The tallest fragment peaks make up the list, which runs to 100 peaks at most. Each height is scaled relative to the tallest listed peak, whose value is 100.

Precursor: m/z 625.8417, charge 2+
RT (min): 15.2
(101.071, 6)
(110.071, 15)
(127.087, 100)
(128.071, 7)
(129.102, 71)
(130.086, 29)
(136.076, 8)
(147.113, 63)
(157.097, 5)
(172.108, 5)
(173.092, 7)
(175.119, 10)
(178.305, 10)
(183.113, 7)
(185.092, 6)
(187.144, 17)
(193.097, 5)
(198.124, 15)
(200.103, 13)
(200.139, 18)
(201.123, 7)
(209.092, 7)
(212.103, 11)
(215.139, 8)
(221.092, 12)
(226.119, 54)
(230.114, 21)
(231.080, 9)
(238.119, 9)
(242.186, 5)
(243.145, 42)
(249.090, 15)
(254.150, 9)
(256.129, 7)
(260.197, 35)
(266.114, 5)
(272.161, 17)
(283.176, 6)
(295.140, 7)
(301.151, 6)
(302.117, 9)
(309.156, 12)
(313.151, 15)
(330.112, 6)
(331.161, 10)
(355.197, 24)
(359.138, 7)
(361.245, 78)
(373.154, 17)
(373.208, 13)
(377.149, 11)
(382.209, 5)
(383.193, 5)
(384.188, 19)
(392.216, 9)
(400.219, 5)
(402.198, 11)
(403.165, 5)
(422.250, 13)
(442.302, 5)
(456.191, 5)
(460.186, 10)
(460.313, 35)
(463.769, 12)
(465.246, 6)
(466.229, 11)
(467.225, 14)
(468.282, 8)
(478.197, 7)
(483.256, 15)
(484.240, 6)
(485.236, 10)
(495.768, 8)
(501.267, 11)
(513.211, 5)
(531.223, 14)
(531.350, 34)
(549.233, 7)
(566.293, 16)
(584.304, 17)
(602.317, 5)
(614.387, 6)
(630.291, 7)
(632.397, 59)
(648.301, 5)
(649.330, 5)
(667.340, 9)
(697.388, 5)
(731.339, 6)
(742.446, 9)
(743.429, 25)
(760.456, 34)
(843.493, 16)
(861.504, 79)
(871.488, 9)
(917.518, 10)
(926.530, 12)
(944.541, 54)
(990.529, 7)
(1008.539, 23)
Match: AK(carb)M(ox)TQTAVTIK
Confidence: good, 90%
Other contenders: none found
Modifications: carbamylation on K2 and oxidation on M3 | Chemical formula: C52H95N15O18S | Theoretical neutral mass: 1249.6700 Da | Error: -0.9 ppm | Explained intensity: 63% | Measured neutral mass: 1249.669 Da
Ions assigned: {"147.11": "y1", "260.20": "y2", "361.25": "y3", "460.31": "y4", "531.35": "y5", "632.40": "y6", "760.46": "y7", "861.50": "y8", "1008.54": "y9", "243.15": "b2", "129.10": "y1-18", "130.09": "y1-17", "242.19": "y2-18", "442.30": "y4-18", "614.39": "y6-18", "742.45": "y7-18", "743.43": "y7-17", "843.49": "y8-18", "422.25": "y8-18(2+)", "944.54": "y9-64", "990.53": "y9-18", "495.77": "y9-18(2+)", "226.12": "b2-17", "373.15": "b3-17", "173.09": "int(TA)", "183.11": "int(VT-18)", "187.14": "int(TI-28)", "201.12": "int(VT)", "212.10": "int(TQ-18)", "215.14": "int(TI)", "230.11": "int(TQ)", "231.08": "int(M(ox)T-18)", "249.09": "int(M(ox)T)", "254.15": "int(TAV-18)", "272.16": "int(TAV)", "301.15": "int(QTA)", "313.15": "int(TQT-18)", "331.16": "int(TQT)", "359.14": "int(M(ox)TQ-18)", "373.21": "int(TAVT)", "377.15": "int(M(ox)TQ)", "400.22": "int(QTAV)", "402.20": "int(TQTA)", "478.20": "int(M(ox)TQT)", "101.07": "imm. Q"}

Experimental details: organism=Scylla paramamosain. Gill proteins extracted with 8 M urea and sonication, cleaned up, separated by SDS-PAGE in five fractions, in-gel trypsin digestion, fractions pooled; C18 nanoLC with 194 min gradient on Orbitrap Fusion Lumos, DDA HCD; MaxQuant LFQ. Digested with trypsin. How were the spectra acquired? On Orbitrap Fusion Lumos, using HCD.